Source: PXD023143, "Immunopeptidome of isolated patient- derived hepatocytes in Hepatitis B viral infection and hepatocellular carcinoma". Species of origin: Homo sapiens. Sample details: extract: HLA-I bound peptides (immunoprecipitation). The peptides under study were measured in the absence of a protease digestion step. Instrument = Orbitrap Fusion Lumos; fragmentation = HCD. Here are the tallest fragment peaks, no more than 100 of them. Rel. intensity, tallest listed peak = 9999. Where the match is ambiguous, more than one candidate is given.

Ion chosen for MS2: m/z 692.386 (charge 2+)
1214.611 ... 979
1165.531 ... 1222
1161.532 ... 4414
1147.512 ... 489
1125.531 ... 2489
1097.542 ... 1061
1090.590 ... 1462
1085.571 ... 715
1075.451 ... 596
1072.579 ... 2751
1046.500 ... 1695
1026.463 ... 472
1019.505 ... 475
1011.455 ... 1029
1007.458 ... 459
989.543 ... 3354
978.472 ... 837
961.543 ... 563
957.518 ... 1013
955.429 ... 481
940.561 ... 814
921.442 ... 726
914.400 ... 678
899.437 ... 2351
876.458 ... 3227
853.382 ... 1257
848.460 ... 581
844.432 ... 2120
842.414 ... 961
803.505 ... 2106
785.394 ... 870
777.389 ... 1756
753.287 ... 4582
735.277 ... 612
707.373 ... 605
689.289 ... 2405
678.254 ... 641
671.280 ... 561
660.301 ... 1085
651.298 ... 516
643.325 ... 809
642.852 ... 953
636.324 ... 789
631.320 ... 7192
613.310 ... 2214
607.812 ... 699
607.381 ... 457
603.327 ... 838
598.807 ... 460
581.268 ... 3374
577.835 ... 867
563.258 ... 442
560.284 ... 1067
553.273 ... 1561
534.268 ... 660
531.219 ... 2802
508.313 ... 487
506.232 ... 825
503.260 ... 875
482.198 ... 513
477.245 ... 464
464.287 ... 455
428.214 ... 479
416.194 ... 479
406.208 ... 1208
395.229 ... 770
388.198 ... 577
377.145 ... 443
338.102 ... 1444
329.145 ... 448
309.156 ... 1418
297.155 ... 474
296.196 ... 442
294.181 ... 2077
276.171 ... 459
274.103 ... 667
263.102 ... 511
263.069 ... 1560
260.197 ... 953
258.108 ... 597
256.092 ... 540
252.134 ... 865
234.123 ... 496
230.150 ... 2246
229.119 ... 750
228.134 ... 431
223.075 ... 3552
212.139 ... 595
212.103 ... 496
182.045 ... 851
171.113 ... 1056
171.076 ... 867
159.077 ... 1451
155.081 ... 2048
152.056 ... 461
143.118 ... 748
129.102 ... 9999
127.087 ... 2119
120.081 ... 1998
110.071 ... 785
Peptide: VSQEHPVVLTKF [0.99]
Calculated mass: 1382.7558 Da; Bonds covered: 7 of 11; Species: Homo sapiens; Precursor neutral mass: 1382.757 Da
Peaks accounted for: 110.071 [imm. H], 120.081 [imm. F], 276.171 [y2-H2O], 294.181 [y2], 296.196 [int(PVV)], 297.155 [b3-H2O], 395.229 [y3], 482.198 [int(SQEH)], 508.313 [y4], 553.273 [a5], 563.258 [b5-H2O], 581.268 [b5], 607.381 [y5], 642.852 [y11++], 777.389 [b7], 803.505 [y7], 848.460 [a8], 876.458 [b8], 940.561 [y8], 961.543 [a9], 989.543 [b9], 1072.579 [b10-H2O], 1090.590 [b10]